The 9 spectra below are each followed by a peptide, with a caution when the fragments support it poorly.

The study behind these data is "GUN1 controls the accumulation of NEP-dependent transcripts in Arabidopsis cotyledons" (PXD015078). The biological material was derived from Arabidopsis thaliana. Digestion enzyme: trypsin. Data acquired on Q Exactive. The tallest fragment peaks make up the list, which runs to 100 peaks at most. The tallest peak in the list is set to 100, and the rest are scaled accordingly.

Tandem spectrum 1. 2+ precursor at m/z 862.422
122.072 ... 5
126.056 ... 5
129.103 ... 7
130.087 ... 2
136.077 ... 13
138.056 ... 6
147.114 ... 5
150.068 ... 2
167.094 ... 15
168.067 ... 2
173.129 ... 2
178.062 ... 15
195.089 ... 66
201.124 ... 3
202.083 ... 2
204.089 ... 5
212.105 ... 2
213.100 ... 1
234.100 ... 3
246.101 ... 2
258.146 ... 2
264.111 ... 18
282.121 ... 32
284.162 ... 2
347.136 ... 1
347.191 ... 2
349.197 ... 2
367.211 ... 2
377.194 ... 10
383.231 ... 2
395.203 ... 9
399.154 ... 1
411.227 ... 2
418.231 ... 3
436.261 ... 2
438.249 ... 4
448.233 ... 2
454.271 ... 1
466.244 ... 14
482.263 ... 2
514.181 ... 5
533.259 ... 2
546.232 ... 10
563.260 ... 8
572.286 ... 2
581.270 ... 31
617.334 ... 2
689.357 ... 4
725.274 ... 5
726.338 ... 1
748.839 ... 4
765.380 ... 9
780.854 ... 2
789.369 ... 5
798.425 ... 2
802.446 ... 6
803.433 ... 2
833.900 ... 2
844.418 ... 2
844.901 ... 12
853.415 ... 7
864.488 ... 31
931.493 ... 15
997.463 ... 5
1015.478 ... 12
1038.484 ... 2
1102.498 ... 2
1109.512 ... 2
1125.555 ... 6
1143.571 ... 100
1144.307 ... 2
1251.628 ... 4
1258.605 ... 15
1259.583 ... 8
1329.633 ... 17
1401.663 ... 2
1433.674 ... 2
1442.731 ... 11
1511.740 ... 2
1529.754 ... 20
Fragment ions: [(1143.571, "y10"), (195.089, "b2"), (282.121, "b3"), (581.270, "b6"), (1529.754, "y14"), (264.111, "b3-H2O"), (1329.633, "y12"), (1258.605, "y11"), (167.094, "a2"), (931.493, "y8"), (466.244, "b5"), (1442.731, "y13"), (377.194, "b4-H2O"), (765.380, "y14 2+"), (395.203, "b4"), (563.260, "b6-H2O"), (853.415, "parent-H2O 2+"), (129.103, "y1-H2O"), (802.446, "y7"), (1125.555, "y10-H2O"), (147.114, "y1"), (789.369, "b15 2+"), (438.249, "a5"), (689.357, "y6"), (201.124, "internal SL"), (418.231, "y4"), (367.211, "a4"), (347.191, "y3"), (448.233, "b5-H2O"), (833.900, "y15 2+"), (533.259, "y5"), (572.286, "y10 2+"), (130.087, "y1-NH3"), (1511.740, "y14-H2O"), (258.146, "y2-H2O"), (173.129, "internal SL-CO"), (780.854, "b15-NH3 2+"), (399.154, "internal ADPD")]
Candidates, best first: {"GHSLADPDELRDAAEK": "99%"}
Matched intensity: 71%; Observed mass: 1722.829 Da

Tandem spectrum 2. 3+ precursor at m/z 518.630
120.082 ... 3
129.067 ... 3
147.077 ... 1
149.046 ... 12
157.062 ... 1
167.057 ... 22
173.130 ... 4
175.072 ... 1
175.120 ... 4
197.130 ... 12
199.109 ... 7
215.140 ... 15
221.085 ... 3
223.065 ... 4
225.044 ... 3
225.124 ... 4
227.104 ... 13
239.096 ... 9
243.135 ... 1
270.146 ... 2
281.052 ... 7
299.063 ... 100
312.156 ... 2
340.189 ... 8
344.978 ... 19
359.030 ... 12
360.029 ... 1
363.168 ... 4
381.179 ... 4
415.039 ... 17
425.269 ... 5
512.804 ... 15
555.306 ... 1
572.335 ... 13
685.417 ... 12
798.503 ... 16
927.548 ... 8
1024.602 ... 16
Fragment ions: [(798.503, "y6"), (1024.602, "y8"), (512.804, "y8 2+"), (215.140, "a2"), (572.335, "y4"), (685.417, "y5"), (340.189, "internal LPE"), (927.548, "y7"), (425.269, "y3"), (225.124, "b2-H2O"), (175.120, "y1"), (120.082, "Imm-F"), (312.156, "b3-H2O"), (243.135, "b2"), (555.306, "y4-NH3")]
Candidates, best first: {"ELSSLPELLFHLR": "99%"}
Matched intensity: 32%; Observed mass: 1552.868 Da

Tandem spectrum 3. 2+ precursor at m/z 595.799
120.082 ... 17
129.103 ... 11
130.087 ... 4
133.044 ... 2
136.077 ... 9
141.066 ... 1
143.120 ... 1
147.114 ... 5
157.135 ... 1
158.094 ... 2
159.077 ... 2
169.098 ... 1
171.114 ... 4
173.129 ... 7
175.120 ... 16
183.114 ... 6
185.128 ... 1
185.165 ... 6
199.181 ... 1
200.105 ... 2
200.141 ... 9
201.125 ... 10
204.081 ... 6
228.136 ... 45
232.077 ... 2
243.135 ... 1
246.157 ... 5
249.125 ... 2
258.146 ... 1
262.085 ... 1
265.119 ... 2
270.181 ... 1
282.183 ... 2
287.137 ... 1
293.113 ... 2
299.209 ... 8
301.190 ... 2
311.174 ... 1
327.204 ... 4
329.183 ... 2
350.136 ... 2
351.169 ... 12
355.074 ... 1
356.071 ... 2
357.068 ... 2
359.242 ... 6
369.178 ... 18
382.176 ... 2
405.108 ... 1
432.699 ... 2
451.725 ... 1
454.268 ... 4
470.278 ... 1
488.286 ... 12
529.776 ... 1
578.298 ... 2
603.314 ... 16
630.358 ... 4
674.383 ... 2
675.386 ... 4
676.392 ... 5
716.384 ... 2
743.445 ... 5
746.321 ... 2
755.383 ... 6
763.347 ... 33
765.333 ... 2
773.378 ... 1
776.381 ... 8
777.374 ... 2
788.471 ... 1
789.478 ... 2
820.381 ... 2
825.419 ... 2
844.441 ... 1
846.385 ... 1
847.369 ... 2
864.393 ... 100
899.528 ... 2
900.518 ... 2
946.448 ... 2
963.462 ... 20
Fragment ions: [(864.393, "y7"), (228.136, "b3"), (763.347, "y6"), (963.462, "y8"), (175.120, "y1"), (603.314, "y5"), (488.286, "y4"), (201.125, "internal VT"), (200.141, "a3"), (299.209, "a4"), (173.129, "internal VT-CO"), (359.242, "y3"), (183.114, "internal VT-H2O"), (246.157, "y2"), (171.114, "internal GL"), (327.204, "b4"), (847.369, "y7-NH3"), (432.699, "y7 2+"), (133.044, "Imm-C(cam)"), (158.094, "y1-NH3"), (746.321, "y6-NH3"), (382.176, "y6 2+"), (262.085, "internal TC(+57.02)"), (529.776, "y9-H2O 2+"), (157.135, "internal IA-CO"), (405.108, "internal C(+57.02)DE"), (470.278, "y4-H2O"), (846.385, "y7-H2O"), (185.128, "internal IA"), (243.135, "internal EI"), (143.120, "internal GL-CO"), (270.181, "internal GLV")]
Candidates, best first: {"GGLVTC(+57.02)DEIAR": "99%"}
Matched intensity: 64%; Observed mass: 1189.583 Da

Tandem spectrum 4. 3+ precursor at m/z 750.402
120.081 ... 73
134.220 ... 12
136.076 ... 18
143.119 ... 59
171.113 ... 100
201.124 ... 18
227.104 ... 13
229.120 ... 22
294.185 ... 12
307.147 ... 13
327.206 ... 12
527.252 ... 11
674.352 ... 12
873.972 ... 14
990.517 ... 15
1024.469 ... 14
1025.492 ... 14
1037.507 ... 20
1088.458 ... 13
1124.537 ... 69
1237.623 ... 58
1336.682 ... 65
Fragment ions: [(171.113, "b2"), (120.081, "Imm-F"), (1124.537, "y10"), (1336.682, "y12"), (143.119, "a2"), (1237.623, "y11"), (229.120, "internal VE"), (1037.507, "y9"), (201.124, "internal LS"), (990.517, "y19 2+"), (873.972, "y17-NH3 2+"), (674.352, "y6"), (327.206, "internal GGLV"), (294.185, "y2")]
Candidates, best first: {"VAVESTGGLVVLSESFGHSVFK": "90%"}
Matched intensity: 84%; Observed mass: 2248.184 Da

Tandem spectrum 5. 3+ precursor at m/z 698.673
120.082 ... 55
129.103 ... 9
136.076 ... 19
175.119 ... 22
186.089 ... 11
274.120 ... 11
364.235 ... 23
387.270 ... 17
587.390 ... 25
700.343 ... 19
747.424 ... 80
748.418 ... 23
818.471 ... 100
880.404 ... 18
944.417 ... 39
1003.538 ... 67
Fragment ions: [(818.471, "y7"), (747.424, "y6"), (1003.538, "y9"), (120.082, "Imm-F"), (944.417, "b8"), (587.390, "y5"), (364.235, "b3"), (175.119, "y1"), (387.270, "y3"), (186.089, "internal GQ")]
Candidates, best first: {"LIHFSGC(+57.02)EM(+15.99)GQAC(+57.02)SIVLR": "90%"}
Matched intensity: 82%; Observed mass: 2092.997 Da

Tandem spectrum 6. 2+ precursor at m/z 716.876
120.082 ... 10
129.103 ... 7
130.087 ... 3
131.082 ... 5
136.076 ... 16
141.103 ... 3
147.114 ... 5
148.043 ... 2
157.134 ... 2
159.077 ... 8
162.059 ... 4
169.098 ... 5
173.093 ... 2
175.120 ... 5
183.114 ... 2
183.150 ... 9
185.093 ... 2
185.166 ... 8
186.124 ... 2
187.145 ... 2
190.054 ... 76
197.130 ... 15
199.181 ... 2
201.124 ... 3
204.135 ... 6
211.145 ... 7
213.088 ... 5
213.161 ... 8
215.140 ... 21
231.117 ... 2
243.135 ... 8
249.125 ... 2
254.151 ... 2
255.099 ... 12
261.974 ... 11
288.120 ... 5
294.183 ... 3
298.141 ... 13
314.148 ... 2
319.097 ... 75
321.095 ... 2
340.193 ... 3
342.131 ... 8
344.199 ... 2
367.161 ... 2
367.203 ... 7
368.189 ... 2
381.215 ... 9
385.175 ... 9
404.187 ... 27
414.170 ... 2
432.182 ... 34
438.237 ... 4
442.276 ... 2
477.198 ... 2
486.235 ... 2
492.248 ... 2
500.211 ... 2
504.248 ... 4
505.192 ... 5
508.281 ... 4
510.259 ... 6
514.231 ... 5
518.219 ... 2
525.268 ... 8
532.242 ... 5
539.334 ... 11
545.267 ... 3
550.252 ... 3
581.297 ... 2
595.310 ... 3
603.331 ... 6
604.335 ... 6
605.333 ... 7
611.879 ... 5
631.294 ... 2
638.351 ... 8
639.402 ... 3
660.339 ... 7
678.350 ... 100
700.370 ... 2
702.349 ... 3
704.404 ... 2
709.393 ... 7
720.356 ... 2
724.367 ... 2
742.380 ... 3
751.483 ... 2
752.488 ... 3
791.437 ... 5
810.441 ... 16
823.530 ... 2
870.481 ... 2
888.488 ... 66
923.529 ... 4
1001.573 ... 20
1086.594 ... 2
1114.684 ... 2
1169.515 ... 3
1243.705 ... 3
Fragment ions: [(678.350, "y6"), (190.054, "b1"), (319.097, "b2"), (888.488, "y8"), (432.182, "b3"), (404.187, "a3"), (215.140, "internal EI-CO"), (1001.573, "y9"), (298.141, "internal PAE"), (255.099, "b2-CH4SO"), (120.082, "Imm-F"), (381.215, "y3"), (183.150, "internal LP-CO"), (385.175, "internal PAES"), (243.135, "internal EI"), (211.145, "internal LP"), (129.103, "y1-H2O"), (660.339, "y6-H2O"), (510.259, "y4"), (288.120, "internal AES"), (147.114, "y1"), (532.242, "internal PAESF"), (169.098, "internal PA"), (791.437, "y7"), (162.059, "a1"), (508.281, "internal PIPAE"), (595.310, "internal PIPAES"), (294.183, "y2"), (1243.705, "y11"), (130.087, "y1-NH3"), (545.267, "b4"), (141.103, "internal PA-CO"), (581.297, "y5"), (492.248, "y4-H2O"), (870.481, "y8-H2O"), (414.170, "b3-H2O")]
Candidates, best first: {"(+42.01)-M(+15.99)EILPIPAESFK": "99%"}
Matched intensity: 67%; Observed mass: 1431.737 Da

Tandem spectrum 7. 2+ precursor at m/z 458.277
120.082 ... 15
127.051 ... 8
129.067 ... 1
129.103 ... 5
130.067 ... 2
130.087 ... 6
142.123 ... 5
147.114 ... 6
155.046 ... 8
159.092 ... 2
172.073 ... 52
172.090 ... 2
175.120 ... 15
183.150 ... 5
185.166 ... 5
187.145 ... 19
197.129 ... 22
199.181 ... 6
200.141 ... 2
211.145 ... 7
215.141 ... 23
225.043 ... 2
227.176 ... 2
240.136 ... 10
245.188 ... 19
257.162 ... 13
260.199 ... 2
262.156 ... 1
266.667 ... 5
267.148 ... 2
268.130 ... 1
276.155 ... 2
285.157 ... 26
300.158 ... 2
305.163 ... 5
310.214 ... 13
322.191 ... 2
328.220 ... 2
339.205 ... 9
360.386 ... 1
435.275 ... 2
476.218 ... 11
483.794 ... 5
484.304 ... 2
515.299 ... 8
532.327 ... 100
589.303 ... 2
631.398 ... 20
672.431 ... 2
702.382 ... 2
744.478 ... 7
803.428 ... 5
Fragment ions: [(532.327, "y4"), (172.073, "b2"), (285.157, "b3"), (197.129, "internal VP"), (631.398, "y5"), (175.120, "y1"), (120.082, "Imm-F"), (257.162, "a3"), (310.214, "internal LVP"), (155.046, "b2-NH3"), (515.299, "y4-NH3"), (744.478, "y6"), (211.145, "internal PL"), (266.667, "y4 2+"), (305.163, "y2-NH3"), (183.150, "internal PL-CO"), (322.191, "y2"), (435.275, "y3"), (267.148, "b3-H2O"), (268.130, "b3-NH3")]
Candidates, best first: {"GNLVPLFR": "99%"}
Matched intensity: 65%; Observed mass: 914.539 Da

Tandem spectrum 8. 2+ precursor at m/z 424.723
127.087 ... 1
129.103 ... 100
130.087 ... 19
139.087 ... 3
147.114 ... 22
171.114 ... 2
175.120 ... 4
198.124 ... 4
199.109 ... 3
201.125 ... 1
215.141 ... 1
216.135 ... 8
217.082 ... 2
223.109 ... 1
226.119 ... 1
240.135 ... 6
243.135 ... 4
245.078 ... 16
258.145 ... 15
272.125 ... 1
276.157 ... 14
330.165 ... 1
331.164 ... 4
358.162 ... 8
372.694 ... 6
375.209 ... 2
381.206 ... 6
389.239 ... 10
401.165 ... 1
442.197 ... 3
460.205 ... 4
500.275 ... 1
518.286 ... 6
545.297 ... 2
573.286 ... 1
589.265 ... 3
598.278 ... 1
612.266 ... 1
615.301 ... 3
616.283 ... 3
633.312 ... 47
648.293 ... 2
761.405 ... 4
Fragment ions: [(129.103, "y1-H2O"), (633.312, "y5"), (147.114, "y1"), (130.087, "y1-NH3"), (245.078, "internal DE"), (258.145, "y2-H2O"), (276.157, "y2"), (389.239, "y3"), (358.162, "internal DEL"), (216.135, "b2"), (518.286, "y4"), (372.694, "y6-NH3 2+"), (381.206, "y6 2+"), (243.135, "internal EL"), (460.205, "b4"), (331.164, "b3"), (761.405, "y6"), (198.124, "b2-H2O"), (199.109, "b2-NH3"), (616.283, "y5-NH3"), (442.197, "b4-H2O"), (615.301, "y5-H2O"), (217.082, "internal DE-CO"), (545.297, "a5"), (500.275, "y4-H2O"), (573.286, "b5"), (215.141, "internal EL-CO")]
Candidates, best first: {"SKDELEK": "40%", "SKDLEEK": "30%"}
These differ by one swap of neighbours.
Observed mass: 847.431 Da

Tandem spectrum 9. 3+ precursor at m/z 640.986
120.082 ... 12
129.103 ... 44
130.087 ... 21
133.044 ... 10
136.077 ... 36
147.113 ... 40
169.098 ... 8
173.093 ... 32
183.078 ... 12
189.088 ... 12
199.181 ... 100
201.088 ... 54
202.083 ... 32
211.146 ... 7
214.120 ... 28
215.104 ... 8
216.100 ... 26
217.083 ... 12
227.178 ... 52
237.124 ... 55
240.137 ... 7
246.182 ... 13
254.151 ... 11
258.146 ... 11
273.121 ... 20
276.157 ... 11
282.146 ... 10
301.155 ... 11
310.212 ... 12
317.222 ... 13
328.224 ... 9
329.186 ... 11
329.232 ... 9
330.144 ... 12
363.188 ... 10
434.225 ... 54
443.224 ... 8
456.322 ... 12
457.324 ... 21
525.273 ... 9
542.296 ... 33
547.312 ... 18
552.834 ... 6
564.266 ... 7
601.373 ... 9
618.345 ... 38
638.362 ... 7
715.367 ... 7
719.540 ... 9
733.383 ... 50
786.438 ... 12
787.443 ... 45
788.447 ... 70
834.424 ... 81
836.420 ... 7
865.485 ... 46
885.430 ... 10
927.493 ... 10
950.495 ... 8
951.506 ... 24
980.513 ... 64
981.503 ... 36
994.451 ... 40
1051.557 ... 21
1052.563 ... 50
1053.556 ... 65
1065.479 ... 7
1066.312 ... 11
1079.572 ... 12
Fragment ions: [(834.424, "y8"), (434.225, "y4"), (733.383, "y7"), (129.103, "y1-H2O"), (994.451, "y9"), (147.113, "y1"), (618.345, "y6"), (542.296, "b5"), (214.120, "b2"), (130.087, "y1-NH3"), (273.121, "internal SNA"), (547.312, "y5"), (330.144, "internal NSQ"), (276.157, "y2"), (329.186, "y3-H2O"), (301.155, "b3"), (258.146, "y2-H2O"), (133.044, "Imm-C(cam)"), (927.493, "b9"), (525.273, "b5-NH3"), (443.224, "internal NSQL"), (1065.479, "y10"), (715.367, "y7-H2O"), (638.362, "b6-NH3")]
Candidates, best first: {"VNSQLISNAC(+57.02)TDALSAEK": "99%"}
Matched intensity: 35%; Observed mass: 1919.936 Da